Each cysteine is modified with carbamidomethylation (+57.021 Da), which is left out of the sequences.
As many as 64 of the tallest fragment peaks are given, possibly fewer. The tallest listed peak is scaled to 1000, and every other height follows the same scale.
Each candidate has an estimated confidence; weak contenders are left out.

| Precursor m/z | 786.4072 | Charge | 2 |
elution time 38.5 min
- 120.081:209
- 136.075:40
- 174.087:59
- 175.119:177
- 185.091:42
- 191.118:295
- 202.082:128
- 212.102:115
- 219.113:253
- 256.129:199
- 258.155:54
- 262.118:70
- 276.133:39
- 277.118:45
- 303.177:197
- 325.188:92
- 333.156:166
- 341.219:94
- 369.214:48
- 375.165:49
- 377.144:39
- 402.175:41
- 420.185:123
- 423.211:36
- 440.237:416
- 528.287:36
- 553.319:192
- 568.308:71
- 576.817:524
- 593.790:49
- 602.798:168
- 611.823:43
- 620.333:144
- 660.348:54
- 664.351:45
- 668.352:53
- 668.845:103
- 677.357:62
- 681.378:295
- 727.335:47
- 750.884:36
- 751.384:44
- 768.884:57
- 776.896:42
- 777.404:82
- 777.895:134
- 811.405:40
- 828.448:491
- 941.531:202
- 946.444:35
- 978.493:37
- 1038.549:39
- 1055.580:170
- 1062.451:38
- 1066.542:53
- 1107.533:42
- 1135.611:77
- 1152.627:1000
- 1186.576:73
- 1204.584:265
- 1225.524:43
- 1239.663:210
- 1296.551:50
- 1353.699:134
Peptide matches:
- AFNSPNLFQIHQR (0.99)
PTMs: none
Explained intensity: 81%
Bonds covered: 12 of 12
Observed mass: 1570.800 Da
Order not fixed by the main ion series: none
Fragment assignments:
- 120.081:209 immonium F
- 136.075:40 ?
- 174.087:59 internal NS-CO
- 175.119:177 y1
- 185.091:42 internal SP
- 191.118:295 a2
- 202.082:128 internal NS
- 212.102:115 internal PN
- 219.113:253 b2
- 256.129:199 ?
- 258.155:54 ?
- 262.118:70 internal FN
- 276.133:39 internal FQ
- 277.118:45 ?
- 303.177:197 y2
- 325.188:92 internal PNL
- 333.156:166 b3
- 341.219:94 ?
- 369.214:48 ?
- 375.165:49 ?
- 377.144:39 ?
- 402.175:41 b4-H2O
- 420.185:123 b4
- 423.211:36 y3-NH3
- 440.237:416 y3
- 528.287:36 y8^2
- 553.319:192 y4
- 568.308:71 y9-NH3^2
- 576.817:524 y9^2
- 593.790:49 ?
- 602.798:168 ?
- 611.823:43 y10-NH3^2
- 620.333:144 y10^2
- 660.348:54 ?
- 664.351:45 y5-NH3
- 668.352:53 y11-H2O^2
- 668.845:103 y11-NH3^2
- 677.357:62 y11^2
- 681.378:295 y5
- 727.335:47 b7-NH3
- 750.884:36 y12^2
- 751.384:44 y12^2 iso1
- 768.884:57 ?
- 776.896:42 ?
- 777.404:82 prec-H2O^2
- 777.895:134 prec-NH3^2
- 811.405:40 ?
- 828.448:491 y6
- 941.531:202 y7
- 946.444:35 ?
- 978.493:37 ?
- 1038.549:39 y8-NH3
- 1055.580:170 y8
- 1062.451:38 ?
- 1066.542:53 ?
- 1107.533:42 ?
- 1135.611:77 y9-NH3
- 1152.627:1000 y9
- 1186.576:73 ?
- 1204.584:265 ?
- 1225.524:43 ?
- 1239.663:210 y10
- 1296.551:50 ?
- 1353.699:134 y11

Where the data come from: For these spectra the fragmentation method was HCD. The peptides are synthetic standards.